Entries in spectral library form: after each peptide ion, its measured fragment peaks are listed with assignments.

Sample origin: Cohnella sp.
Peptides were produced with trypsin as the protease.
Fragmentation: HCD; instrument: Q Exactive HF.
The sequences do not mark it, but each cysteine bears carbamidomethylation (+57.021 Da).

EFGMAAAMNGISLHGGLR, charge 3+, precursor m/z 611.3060
104.05	23	immonium M
120.08	48	immonium F
129.10	25	?
136.08	20	?
147.11	16	?
175.12	18	y1
199.18	100	?
215.14	15	?
217.14	14	?
227.18	65	?
231.11	22	?
249.12	62	a2
259.11	32	b2-H2O
260.11	15	int(GMA)
334.14	23	b3
356.22	26	?
371.17	54	?
402.25	26	y4
447.17	25	b4-H2O
512.29	23	y10++
518.21	17	b5-H2O
539.31	32	y5
577.81	34	y11++
613.33	34	y12++
640.33	14	y13-NH3++
648.85	33	y13++
652.39	14	y6
684.37	29	y14++
739.42	70	y7
751.40	23	?
752.40	36	?
778.40	14	y16++
864.49	14	?
865.49	35	?
909.53	29	y9
976.52	18	?
993.52	20	?
994.53	67	?
1023.57	29	y10
1107.61	18	?
Match confidence: secure, 99%

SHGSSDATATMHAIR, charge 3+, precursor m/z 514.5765
102.06	26	?
104.05	15	immonium M
110.07	39	immonium H
115.02	13	?
126.06	13	?
129.10	49	?
130.09	17	?
136.08	17	?
147.11	20	?
160.04	25	?
175.12	56	y1
176.02	15	?
178.05	66	?
197.10	14	a2
208.07	24	?
210.03	50	?
212.04	20	?
217.17	14	?
225.10	100	b2
248.65	29	y4++
303.52	23	?
359.24	28	y3
364.70	14	y6++
485.56	14	y14+++
496.30	62	y4
496.90	13	?
497.15	18	?
505.28	23	?
505.76	20	?
506.27	21	?
508.91	12	precursor-NH3+++
571.21	15	b6
627.35	39	y5
642.25	22	b7
659.32	16	y13++
659.82	20	y13++ isotope
725.29	17	b8-H2O
728.39	58	y6
799.43	37	y7
900.47	17	y8
Match confidence: secure, 99%

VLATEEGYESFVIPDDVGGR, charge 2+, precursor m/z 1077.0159
186.09	5	?
211.14	5	int(IP)
216.77	6	?
239.14	13	?
289.16	6	y3
303.50	5	?
388.23	12	y4
424.22	10	?
467.26	3	?
478.23	3	?
495.26	18	?
503.26	8	y5
563.26	3	?
607.27	3	?
624.30	12	?
664.29	8	?
681.32	11	?
682.31	4	?
715.19	4	?
715.34	100	y7
783.34	3	?
816.39	6	?
828.42	32	y8
844.38	10	?
927.49	14	y9
956.41	4	?
973.42	7	?
1042.45	4	?
1060.45	5	?
1074.56	6	y10
1161.58	15	y11
1189.51	4	?
1190.50	4	?
1290.64	10	y12
1291.62	7	?
1453.69	5	y13
1510.72	12	y14
1511.74	10	?
1512.71	3	?
1639.75	6	y15
Match confidence: probable, 90%

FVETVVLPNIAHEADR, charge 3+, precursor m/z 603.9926
100.08	12	?
110.07	43	immonium H
120.08	83	immonium F
129.10	25	?
130.09	11	?
136.08	10	?
145.10	15	?
147.11	18	?
173.09	13	?
173.13	13	int(TV-CO)
175.12	12	y1
185.09	9	?
185.17	10	?
199.14	9	int(VV)
201.12	19	int(TV)
203.10	17	int(ET-CO)
212.10	9	int(PN)
213.09	15	int(ET-H2O)
219.15	100	a2
231.10	11	int(ET)
247.14	44	b2
300.19	15	int(TVV)
303.53	10	?
312.15	18	int(VET-H2O)
330.17	17	int(VET)
376.19	10	b3
393.68	15	?
411.23	10	?
429.24	13	int(VETV)
459.22	11	b4-H2O
511.75	85	y9++
568.30	25	y10++
617.83	14	y11++
627.28	11	y5
671.03	11	?
698.32	19	y6
1005.52	9	?
1006.05	9	?
1022.50	82	y9
1135.59	16	y10
Match confidence: probable, 90%